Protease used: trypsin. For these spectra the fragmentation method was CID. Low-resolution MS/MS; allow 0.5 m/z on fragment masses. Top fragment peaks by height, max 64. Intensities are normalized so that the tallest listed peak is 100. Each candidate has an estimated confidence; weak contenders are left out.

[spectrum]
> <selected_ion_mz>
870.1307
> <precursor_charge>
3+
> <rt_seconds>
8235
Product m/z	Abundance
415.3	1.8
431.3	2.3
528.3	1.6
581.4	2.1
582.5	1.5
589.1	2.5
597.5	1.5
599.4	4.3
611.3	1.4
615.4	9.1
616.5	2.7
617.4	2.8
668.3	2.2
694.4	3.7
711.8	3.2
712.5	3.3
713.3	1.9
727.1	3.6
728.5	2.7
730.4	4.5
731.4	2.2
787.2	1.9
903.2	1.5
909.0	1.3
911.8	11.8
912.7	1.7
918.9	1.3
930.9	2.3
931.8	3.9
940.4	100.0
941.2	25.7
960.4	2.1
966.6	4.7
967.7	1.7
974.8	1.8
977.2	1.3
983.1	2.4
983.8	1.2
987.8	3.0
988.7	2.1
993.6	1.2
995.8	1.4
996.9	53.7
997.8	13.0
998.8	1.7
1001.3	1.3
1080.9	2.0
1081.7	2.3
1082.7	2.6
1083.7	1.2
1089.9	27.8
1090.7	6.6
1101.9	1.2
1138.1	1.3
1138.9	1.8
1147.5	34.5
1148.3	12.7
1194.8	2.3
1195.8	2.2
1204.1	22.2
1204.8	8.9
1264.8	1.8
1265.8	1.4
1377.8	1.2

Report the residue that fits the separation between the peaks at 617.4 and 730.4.
That is a gap of 113.0, so it matches leucine or isoleucine (L/I) (residue mass 113.1).

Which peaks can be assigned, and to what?
615.4: y6 | 728.5: y7 | 966.6: y9 | 1081.7: y10 | 911.8: y17(2+) | 940.4: y18(2+) | 996.9: y19(2+) | 1089.9: y20(2+) | 1147.5: y21(2+) | 1204.1: y22(2+) | 431.3: b4 | 617.4: b5 | 730.4: b6 | 987.8: y19-H2O(2+) | 599.4: b5-H2O | 712.5: b6-H2O | 1082.7: b10-H2O | 616.5: y6 iso1 | 713.3: b6-H2O iso1 | 731.4: b6 iso1 | 967.7: y9 iso1 | 1083.7: b10-H2O iso1

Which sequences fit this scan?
{"TTLDWLGDVVSNLLDTHIPEGGKK": "99%"}

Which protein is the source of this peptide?
Protein translocase subunit SecA (secA, Q6MR29, Bdellovibrio bacteriovorus), residues 662 to 685.

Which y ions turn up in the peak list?
y6, y7, y9, y10, y17, y18, y19, y20, y21 and y22.